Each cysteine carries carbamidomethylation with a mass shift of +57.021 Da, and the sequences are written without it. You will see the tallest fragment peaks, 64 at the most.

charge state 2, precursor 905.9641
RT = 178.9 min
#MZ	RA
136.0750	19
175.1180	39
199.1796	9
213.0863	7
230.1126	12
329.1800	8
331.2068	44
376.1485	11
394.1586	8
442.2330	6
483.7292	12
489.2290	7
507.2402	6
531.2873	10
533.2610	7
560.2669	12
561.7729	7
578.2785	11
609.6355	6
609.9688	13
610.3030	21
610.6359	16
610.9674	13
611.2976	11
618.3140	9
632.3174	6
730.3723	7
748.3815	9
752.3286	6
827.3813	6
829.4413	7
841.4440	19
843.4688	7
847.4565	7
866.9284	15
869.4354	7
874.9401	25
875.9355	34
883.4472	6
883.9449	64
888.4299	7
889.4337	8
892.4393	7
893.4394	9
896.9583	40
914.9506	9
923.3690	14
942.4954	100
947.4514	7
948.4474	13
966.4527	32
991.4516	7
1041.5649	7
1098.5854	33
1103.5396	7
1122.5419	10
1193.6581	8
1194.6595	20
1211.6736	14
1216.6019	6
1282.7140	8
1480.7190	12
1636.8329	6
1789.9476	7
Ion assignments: none
Best match: no reliable match
Precursor neutral mass: 1809.914 Da

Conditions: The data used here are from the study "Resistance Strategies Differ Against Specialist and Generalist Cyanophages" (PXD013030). Experimental condition: organism: Synechococcus; treatment: cyanophage infection. The proteins underwent trypsin digestion. Acquisition details: instrument Q Exactive, fragmentation HCD.